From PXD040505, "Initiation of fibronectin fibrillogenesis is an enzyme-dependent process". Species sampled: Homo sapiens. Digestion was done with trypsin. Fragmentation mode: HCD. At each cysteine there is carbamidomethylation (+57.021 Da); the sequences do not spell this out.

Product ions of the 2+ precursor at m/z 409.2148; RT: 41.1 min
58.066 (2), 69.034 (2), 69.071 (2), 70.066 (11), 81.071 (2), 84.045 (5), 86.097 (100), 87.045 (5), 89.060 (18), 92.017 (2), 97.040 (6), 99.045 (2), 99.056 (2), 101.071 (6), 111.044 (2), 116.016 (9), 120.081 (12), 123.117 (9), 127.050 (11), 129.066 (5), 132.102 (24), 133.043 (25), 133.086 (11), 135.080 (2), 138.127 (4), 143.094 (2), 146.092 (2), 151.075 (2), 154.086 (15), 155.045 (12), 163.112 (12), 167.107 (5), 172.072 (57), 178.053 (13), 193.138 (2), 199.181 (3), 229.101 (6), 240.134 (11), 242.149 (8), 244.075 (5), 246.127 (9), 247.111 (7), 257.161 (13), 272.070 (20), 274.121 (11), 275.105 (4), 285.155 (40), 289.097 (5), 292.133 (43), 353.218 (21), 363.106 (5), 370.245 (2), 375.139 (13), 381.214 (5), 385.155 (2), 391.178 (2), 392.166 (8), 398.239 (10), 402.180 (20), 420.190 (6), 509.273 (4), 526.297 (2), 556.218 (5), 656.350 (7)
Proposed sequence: GNLLQCI
Match probability: 95%
Modifications: only the fixed ones | Elemental formula: C34H60N10O11S | Calculated monoisotopic mass: 816.4164 Da | Protein: Fibronectin (FN1, P02751) | Position in protein: 253-259 | Termini: one end was not made by the enzyme | Stretches of unproven order: G1-N2
Annotation:
58.066 2 unassigned
69.034 2 unassigned
69.071 2 unassigned
70.066 11 unassigned
81.071 2 unassigned
84.045 5 immonium Q-NH3
86.097 100 immonium L/I
87.045 5 unassigned
89.060 18 unassigned
92.017 2 unassigned
97.040 6 unassigned
99.045 2 unassigned
99.056 2 unassigned
101.071 6 immonium Q
111.044 2 unassigned
116.016 9 unassigned
120.081 12 unassigned
123.117 9 unassigned
127.050 11 unassigned
129.066 5 unassigned
132.102 24 y(1)
133.043 25 immonium C(cam)
133.086 11 unassigned
135.080 2 unassigned
138.127 4 unassigned
143.094 2 unassigned
146.092 2 unassigned
151.075 2 unassigned
154.086 15 unassigned
155.045 12 b(2)-NH3
163.112 12 unassigned
167.107 5 unassigned
172.072 57 b(2)
178.053 13 unassigned
193.138 2 unassigned
199.181 3 unassigned
229.101 6 unassigned
240.134 11 unassigned
242.149 8 internal-LQ
244.075 5 unassigned
246.127 9 unassigned
247.111 7 unassigned
257.161 13 a(3)
272.070 20 unassigned
274.121 11 y(2)-H2O
275.105 4 unassigned
285.155 40 b(3)
289.097 5 internal-QC
292.133 43 y(2)
353.218 21 unassigned
363.106 5 unassigned
370.245 2 a(4)
375.139 13 unassigned
381.214 5 b(4)-NH3
385.155 2 unassigned
391.178 2 unassigned
392.166 8 unassigned
398.239 10 b(4)
402.180 20 y(3)-H2O
420.190 6 y(3)
509.273 4 b(5)-NH3
526.297 2 b(5)
556.218 5 unassigned
656.350 7 unassigned